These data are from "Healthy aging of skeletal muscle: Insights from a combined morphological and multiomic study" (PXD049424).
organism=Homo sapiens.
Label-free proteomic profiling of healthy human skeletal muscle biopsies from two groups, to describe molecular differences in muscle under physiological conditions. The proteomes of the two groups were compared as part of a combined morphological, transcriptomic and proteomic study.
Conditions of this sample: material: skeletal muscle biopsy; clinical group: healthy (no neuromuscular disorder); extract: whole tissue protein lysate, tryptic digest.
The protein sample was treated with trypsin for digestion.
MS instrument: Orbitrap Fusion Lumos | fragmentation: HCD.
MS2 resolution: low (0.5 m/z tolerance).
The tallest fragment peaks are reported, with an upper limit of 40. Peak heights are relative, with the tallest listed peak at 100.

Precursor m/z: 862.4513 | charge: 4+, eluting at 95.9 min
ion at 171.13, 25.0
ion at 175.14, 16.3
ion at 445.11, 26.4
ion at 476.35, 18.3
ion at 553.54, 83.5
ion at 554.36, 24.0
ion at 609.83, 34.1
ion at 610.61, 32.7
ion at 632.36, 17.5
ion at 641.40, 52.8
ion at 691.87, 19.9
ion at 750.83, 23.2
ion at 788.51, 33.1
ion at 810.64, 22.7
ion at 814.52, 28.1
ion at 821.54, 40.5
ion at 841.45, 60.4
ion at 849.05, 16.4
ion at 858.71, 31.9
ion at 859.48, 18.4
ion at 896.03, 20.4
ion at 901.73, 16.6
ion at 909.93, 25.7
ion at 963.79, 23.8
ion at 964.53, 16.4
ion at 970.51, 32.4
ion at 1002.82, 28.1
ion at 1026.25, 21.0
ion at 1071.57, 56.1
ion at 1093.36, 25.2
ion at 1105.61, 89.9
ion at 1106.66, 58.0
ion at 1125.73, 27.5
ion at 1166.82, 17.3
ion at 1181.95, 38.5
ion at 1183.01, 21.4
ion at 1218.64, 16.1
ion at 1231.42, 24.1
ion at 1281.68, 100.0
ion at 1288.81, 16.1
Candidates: unknown
Neutral mass: 3445.776 Da